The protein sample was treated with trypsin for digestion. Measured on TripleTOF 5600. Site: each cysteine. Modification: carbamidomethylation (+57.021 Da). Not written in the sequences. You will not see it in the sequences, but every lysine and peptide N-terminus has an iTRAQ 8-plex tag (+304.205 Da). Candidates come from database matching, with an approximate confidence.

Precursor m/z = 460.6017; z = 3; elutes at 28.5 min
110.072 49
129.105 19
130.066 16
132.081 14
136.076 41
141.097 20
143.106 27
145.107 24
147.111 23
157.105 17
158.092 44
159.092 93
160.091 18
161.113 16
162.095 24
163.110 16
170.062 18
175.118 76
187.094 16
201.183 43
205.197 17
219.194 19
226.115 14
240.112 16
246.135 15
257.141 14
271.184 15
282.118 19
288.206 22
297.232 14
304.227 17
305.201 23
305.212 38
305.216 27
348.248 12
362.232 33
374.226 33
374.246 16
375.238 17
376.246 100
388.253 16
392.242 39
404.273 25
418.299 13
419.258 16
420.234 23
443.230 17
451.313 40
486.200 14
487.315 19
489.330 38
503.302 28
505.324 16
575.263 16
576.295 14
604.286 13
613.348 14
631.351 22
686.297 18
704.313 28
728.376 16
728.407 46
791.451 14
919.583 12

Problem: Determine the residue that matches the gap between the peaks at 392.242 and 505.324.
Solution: Observed 113.082, residue mass 113.084, matched to leucine or isoleucine (L/I).

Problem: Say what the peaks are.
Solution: 175.118 (y1 +R), 288.206 (y2 +L), 375.238 (y3 +S), 503.302 (y4 +Q), 631.351 (y5 +Q), 728.407 (y6 +P), 392.242 (b1 +S), 505.324 (b2 +I), 158.092 (y1-NH3), 613.348 (y5-H2O), 487.315 (b2-H2O), 305.212 (cleaved tag)

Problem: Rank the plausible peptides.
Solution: SIFPQQSLR (0.99)

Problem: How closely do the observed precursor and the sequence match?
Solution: Using the theoretical m/z of 460.6031, one obtains an error of -3.1 ppm.